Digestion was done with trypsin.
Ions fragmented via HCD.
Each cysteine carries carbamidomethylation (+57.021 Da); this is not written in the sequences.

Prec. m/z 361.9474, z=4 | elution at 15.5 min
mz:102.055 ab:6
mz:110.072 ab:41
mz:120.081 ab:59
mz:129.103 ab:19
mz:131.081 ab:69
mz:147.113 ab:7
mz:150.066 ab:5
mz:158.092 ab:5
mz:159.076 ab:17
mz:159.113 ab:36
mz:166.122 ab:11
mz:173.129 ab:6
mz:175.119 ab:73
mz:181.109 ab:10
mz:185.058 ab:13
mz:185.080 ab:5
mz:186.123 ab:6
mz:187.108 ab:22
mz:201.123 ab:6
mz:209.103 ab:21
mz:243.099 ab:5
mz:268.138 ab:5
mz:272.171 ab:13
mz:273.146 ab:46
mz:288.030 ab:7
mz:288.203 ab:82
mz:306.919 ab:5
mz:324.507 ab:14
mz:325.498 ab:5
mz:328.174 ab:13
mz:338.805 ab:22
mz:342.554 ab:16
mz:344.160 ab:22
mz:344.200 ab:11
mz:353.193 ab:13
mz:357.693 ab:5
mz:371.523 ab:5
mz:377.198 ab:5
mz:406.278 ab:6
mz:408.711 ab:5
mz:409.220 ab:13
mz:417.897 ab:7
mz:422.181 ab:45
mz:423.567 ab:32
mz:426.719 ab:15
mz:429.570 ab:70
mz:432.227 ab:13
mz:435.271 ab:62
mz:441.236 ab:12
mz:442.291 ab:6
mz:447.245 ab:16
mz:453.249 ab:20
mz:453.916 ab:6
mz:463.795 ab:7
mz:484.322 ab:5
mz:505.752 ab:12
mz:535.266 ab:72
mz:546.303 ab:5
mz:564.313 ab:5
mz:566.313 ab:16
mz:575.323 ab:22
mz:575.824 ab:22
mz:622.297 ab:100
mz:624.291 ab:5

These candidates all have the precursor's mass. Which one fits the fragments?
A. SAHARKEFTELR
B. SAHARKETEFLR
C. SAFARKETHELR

SAHARKETEFLR (B). The number of matched b and y ions is 6 for A, 10 for B and 6 for C.

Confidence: 0.99
Ion assignments:
288.203	y2
175.119	y1
429.570	y10^3
131.081	a2
435.271	y3
120.081	Imm-F
110.072	Imm-H
575.824	y9^2 iso1
575.323	y9^2
209.103	internal AH
453.249	y11^3
159.076	b2
566.313	y9-18^2
432.227	b8-18^2
505.752	b9^2
441.236	b8^2
181.109	internal AH-28
102.055	Imm-E
564.313	y4
158.092	y1-17
546.303	y4-18
268.138	a3
357.693	precursor-17^4